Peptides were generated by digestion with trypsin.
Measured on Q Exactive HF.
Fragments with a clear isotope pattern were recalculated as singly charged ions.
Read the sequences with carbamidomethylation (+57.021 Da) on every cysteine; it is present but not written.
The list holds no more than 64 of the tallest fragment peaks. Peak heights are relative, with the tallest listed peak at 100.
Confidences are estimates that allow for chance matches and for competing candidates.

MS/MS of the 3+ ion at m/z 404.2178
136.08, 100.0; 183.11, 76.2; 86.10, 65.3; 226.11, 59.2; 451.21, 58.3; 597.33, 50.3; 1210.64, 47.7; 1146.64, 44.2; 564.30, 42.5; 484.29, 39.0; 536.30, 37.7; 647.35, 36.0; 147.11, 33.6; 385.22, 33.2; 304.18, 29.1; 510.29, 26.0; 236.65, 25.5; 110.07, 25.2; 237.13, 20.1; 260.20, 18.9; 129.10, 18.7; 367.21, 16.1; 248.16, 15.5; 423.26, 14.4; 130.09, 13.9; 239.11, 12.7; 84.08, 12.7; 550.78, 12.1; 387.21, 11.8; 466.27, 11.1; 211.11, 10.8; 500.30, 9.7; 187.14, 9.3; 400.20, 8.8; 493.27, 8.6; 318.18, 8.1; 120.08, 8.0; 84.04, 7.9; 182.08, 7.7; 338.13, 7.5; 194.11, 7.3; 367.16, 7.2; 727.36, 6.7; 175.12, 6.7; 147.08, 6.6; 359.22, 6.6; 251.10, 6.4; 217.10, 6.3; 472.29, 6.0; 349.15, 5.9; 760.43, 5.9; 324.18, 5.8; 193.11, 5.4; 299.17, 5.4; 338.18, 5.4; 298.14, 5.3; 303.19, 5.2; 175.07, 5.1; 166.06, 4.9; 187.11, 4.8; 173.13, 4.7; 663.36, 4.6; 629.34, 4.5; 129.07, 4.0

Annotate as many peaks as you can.
ion	m/z
y1 +K	147.11
y2 +T	248.16
y3 +H	385.22
y3^2+	193.11
y4 +V	484.29
y5 +Y	647.35
y5^2+	324.18
y6 +I	760.43
b2 +RF	304.18
b3 +M[Oxidation]	451.21
b3^2+	226.11
b4 +I	564.30
b5 +Y	727.36
y1-H2O	129.10
y1-NH3	130.09
y3-H2O	367.21
y4-H2O	466.27
y5-H2O	629.34
b3-CH4SO	387.21
b3-H2O^2+	217.10
b4-CH4SO	500.30
b5-CH4SO	663.36
a4	536.30
precursor	1210.64
internal VH	237.13
internal HT	239.11
internal VHT	338.18
internal YVH	400.20
immonium K-NH3	84.08
immonium L/I	86.10
immonium H	110.07
immonium F	120.08
immonium Y	136.08

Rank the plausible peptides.
1) RFM[Oxidation]IYVHTK - confident, 99%

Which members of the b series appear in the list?
b2, b3, b4 and b5.

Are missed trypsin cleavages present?
Cleavage did not occur after R1; the total is 1.

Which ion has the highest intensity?
Peak m/z 136.08 -> immonium Y: the immonium ion of tyrosine.